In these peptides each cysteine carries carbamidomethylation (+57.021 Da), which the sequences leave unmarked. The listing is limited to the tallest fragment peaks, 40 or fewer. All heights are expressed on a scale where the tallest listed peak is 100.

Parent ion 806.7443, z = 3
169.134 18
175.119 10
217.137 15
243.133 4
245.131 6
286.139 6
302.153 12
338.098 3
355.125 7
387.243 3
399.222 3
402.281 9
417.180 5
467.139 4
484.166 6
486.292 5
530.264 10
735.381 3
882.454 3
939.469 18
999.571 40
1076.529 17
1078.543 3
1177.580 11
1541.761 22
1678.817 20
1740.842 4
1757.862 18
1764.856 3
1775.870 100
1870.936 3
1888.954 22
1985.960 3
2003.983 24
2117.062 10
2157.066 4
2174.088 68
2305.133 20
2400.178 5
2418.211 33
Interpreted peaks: 175.119 y1, 402.281 y3, 735.381 y6, 882.454 y7, 939.469 y8, 1076.529 y9, 1177.580 y10, 1541.761 y14, 1678.817 y15, 1775.870 y16, 1888.954 y17, 2003.983 y18, 2117.062 y19, 2174.088 y20, 2305.133 y21, 245.131 b2, 302.153 b3, 530.264 b5, 1757.862 y16-H2O, 1870.936 y17-H2O, 1985.960 y18-H2O, 2157.066 y20-NH3, 1078.543 y20-H2O++, 217.137 a2, 2418.211 precursor, 286.139 int. GLD, 399.222 int. GLDL, 417.180 int. MGLD
Top hit: LMGLDLPHGGHLTHGFMSDVKR (confidence 99%)
PTMs: none | Formula: C106H168N32O29S2 | Calculated mass: 2417.2096 Da | Explained intensity: 82% | Protein's organism: Nematostella vectensis | Observed mass: 2417.211 Da | Residues the ladder does not order: G9-L12, M17-D19, V20-K21

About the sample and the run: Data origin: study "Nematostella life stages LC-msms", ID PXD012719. The sample originates from Nematostella vectensis. Protein digestion was performed with trypsin. Analysis was carried out on Q Exactive. Fragment peaks have been charge-reduced to 1+ wherever their charge could be determined.